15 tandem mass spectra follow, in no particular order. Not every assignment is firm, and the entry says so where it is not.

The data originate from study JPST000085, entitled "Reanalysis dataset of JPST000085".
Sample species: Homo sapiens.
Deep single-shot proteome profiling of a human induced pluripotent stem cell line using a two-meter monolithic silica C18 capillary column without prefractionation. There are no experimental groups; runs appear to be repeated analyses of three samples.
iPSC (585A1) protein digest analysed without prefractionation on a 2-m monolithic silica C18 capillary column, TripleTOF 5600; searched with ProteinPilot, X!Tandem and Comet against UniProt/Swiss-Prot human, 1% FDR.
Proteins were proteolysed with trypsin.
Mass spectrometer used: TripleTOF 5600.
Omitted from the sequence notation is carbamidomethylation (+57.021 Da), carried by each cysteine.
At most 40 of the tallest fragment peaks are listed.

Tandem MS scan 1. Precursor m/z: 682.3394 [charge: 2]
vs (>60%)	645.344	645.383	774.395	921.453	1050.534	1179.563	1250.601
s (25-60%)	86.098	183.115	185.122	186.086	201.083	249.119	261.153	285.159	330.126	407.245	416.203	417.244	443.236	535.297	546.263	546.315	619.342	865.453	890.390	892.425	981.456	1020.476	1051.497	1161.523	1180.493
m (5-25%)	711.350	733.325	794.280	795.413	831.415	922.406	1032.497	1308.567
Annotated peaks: 417.244 y3 | 774.395 y6 | 921.453 y7 | 1179.563 y9 | 1250.601 y10 | 1032.497 y8-H2O | 1161.523 y9-H2O | 330.126 int(AEE) | 86.098 immonium L/I
Putative peptide: IAEEFEVELER (85%); alternatively something unlisted (15%)
Mods: none

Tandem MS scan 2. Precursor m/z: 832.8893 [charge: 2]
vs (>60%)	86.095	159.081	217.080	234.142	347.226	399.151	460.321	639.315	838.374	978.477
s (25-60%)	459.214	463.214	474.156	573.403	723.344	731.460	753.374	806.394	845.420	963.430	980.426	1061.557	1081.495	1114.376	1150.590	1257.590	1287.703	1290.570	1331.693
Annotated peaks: nothing assigned
Putative peptide: no peptide assigned

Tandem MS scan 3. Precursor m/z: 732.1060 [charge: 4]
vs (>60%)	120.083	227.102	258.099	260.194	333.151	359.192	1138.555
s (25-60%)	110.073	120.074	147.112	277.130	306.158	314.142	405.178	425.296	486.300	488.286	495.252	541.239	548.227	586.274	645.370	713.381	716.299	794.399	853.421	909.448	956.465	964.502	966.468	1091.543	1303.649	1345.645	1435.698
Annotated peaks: 147.112 y1 | 260.194 y2 | 486.300 y4 | 1091.543 y19^2 | 1345.645 b12 | 956.465 b16^2 | 110.073 immonium H
Putative peptide: LTAPHSHRDVCARHSWASDAPSEPLK (40%); alternatively something unlisted (60%)

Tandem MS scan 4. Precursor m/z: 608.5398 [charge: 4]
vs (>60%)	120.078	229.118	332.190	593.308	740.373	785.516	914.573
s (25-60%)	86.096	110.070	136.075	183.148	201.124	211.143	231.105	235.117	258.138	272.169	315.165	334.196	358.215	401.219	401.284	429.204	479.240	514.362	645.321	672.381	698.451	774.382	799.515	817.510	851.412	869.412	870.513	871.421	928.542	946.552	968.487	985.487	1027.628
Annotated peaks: nothing assigned
Putative peptide: unknown

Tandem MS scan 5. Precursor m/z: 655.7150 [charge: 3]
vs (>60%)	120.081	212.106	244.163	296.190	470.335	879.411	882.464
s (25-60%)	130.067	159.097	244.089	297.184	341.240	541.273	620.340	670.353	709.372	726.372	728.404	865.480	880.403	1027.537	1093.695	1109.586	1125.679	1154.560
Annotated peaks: nothing assigned
Putative peptide: not identified

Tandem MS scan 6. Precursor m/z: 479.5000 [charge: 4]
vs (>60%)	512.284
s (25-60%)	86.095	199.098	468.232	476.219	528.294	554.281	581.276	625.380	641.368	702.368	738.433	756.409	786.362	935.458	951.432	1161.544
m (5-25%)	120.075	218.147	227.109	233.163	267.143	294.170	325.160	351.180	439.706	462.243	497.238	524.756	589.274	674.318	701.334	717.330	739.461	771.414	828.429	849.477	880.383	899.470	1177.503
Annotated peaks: 528.294 y4 | 641.368 y5 | 756.409 y6 | 786.362 b8 | 899.470 b9 | 828.429 b15^2 | 771.414 y13-NH3^2 | 86.095 immonium L/I
Putative peptide: AGDLRDTGIFLDLMHLK (40%); alternatively something unlisted (60%)

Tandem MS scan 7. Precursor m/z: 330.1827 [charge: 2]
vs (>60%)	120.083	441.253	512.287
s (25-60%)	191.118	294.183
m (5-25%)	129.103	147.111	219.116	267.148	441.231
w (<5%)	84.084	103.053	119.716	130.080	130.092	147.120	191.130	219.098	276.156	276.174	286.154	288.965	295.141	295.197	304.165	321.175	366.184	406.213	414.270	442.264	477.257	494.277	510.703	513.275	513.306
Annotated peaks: nothing assigned
Putative peptide: no peptide assigned

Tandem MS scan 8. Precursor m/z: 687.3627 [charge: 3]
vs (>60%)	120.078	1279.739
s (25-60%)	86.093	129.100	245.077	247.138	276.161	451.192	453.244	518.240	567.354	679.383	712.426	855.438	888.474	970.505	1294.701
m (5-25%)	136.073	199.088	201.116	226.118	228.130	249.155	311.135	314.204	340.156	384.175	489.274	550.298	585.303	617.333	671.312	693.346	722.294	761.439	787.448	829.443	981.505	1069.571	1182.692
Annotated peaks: nothing assigned
Putative peptide: no reliable match

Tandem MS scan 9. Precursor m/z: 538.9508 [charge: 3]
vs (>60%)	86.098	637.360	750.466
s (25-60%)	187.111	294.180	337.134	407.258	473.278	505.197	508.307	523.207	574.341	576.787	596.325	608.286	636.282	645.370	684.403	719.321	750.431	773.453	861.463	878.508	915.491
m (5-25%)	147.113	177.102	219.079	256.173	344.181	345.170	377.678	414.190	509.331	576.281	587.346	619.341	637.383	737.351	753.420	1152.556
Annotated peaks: nothing assigned
Putative peptide: no peptide assigned

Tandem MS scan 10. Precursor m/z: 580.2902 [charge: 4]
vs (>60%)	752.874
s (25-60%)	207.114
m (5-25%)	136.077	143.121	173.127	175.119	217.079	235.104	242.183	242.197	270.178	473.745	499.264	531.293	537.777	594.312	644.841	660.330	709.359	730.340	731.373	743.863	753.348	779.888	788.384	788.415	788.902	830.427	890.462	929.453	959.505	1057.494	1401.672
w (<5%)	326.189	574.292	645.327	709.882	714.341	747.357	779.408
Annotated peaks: nothing assigned
Putative peptide: no reliable match

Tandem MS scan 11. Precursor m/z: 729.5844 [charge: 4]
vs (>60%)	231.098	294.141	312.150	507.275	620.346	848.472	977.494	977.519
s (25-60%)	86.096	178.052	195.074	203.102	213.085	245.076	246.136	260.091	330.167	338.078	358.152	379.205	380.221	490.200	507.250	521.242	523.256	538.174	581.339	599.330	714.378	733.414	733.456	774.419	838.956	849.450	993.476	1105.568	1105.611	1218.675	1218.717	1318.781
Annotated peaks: nothing assigned
Putative peptide: no confident match

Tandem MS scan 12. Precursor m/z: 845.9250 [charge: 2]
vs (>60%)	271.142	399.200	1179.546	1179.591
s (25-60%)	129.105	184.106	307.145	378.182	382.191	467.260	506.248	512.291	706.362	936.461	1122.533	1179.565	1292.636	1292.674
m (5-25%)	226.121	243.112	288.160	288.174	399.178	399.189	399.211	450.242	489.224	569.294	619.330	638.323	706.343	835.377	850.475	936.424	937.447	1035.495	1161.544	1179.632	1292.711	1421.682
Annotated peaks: nothing assigned
Putative peptide: no confident match

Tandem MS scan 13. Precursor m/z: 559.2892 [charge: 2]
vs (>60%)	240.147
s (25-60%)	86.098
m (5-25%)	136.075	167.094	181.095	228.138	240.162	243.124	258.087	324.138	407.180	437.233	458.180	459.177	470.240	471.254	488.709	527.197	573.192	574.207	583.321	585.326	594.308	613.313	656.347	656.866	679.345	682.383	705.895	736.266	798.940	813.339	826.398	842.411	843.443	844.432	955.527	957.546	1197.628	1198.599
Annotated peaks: nothing assigned
Putative peptide: no confident match

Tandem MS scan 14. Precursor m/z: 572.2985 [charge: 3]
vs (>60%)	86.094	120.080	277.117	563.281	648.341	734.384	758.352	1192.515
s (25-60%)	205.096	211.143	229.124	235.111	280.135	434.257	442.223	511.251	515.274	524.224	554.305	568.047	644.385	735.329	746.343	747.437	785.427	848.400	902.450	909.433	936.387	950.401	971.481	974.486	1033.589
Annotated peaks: nothing assigned
Putative peptide: unassigned

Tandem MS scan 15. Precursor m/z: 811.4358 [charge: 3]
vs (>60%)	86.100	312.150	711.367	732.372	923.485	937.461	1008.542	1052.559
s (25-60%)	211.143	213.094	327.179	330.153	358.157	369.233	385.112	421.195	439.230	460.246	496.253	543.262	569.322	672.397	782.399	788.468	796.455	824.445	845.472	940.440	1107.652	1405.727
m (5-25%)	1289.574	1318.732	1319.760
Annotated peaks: nothing assigned
Putative peptide: unassigned